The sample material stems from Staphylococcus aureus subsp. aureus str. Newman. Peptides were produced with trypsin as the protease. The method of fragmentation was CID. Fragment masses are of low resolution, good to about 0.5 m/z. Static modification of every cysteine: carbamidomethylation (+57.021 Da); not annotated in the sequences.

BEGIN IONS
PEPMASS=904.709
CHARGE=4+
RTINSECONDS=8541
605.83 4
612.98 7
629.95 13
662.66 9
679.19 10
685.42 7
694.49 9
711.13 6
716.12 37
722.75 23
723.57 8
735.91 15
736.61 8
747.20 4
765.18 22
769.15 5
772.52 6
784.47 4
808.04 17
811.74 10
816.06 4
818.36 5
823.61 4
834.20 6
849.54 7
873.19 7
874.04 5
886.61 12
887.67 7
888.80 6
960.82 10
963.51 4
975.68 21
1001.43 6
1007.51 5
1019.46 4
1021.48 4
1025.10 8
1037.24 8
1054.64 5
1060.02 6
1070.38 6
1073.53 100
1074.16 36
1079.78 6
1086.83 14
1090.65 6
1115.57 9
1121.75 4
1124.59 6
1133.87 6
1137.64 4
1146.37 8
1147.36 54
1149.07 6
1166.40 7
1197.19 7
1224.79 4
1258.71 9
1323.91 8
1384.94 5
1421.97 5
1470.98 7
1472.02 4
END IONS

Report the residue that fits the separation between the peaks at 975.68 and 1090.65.
A difference of 114.97 is observed; it matches aspartate (D), residue mass 115.03.

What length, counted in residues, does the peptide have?
It contains 33 residues.

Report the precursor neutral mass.
The value is 3614.807 Da, the product of (m/z − 1.00728) and 4.

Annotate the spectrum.
y9+ at 975.68, y10+ +D at 1090.65, y12+ +PA at 1258.71, y12++ at 629.95, y13++ +E at 694.49, y16++ +AVG at 808.04, y20++ at 1025.10, y21++ +P at 1073.53, y21+++ at 716.12, y22++ +F at 1147.36, y22+++ at 765.18, b6+ at 736.61, b7+ +L at 849.54, b10+ +PDY at 1224.79, b11+ +V at 1323.91, b11++ at 662.66, b12+ +F at 1470.98, b12++ at 735.91, b19++ at 1086.83, b20++ +G at 1115.57, b18++ or y29+++ at 1037.24, b12+ iso1 at 1472.02

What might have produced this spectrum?
VR[+10.0083]EILDLPDYVFPVFGMAVGEPADDENGAAK[+8.0142]PR[+10.0083]
Reliability: near certain

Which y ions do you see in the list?
y9, y10, y12, y13, y16, y20, y21 and y22.

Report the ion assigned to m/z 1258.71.
m/z: 1258.71 | Ion: y12+ | Description: the last 12 residues (PADDENGAAKPR), charge 1+

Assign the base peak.
m/z 1073.53: y21++, the last 21 residues (PVFGMAVGEPADDENGAAKPR), charge 2+.